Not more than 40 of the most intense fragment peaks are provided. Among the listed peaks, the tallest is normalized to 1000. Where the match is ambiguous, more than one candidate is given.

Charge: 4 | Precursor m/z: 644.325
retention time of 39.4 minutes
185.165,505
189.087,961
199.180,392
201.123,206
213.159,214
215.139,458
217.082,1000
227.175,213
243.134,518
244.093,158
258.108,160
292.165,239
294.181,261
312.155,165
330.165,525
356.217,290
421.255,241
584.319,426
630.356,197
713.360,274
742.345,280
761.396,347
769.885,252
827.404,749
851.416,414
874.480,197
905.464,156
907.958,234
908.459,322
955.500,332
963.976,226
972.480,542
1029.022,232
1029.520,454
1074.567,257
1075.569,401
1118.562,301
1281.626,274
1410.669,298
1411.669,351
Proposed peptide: STSELIELYKEYYKNEYFVR
Probability: 0.99
Not ruled out: none in contention
PTMs: none
Molecular formula: C120H176N26O37
Bond coverage: 14 of 19
Protein's organism: Acetivibrio thermocellus
Measured neutral mass: 2573.271 Da
What each peak is: y3 (421.255), y4 (584.319), y5 (713.360), y6 (827.404), y7 (955.500), y8 (1118.562), y9 (1281.626), y10 (1410.669), y11 2+ (769.885), y12 2+ (851.416), y13 2+ (907.958), y14 2+ (972.480), y15 2+ (1029.022), b2 (189.087), b3-H2O (258.108), internal-LI-CO (199.180), internal-EL-CO (215.139), internal-SE (217.082), internal-LI (227.175), internal-EL (243.134), internal-NE (244.093), internal-YK (292.165), internal-SEL-H2O (312.155), internal-SEL (330.165), internal-ELI (356.217), y13 2+ isotope (908.459), y15 2+ isotope (1029.520), y10 isotope (1411.669)

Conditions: Experimental condition: organism: SEM1b microbial consortium (Ruminiclostridium thermocellum, Coprothermobacter proteolyticus, Methanothermobacter thermautotrophicus and others); material: cells from culture; medium: spruce cellulose medium; time: 13 h. The enzyme used for digestion was trypsin. Fragmentation by HCD; spectra measured on Q Exactive.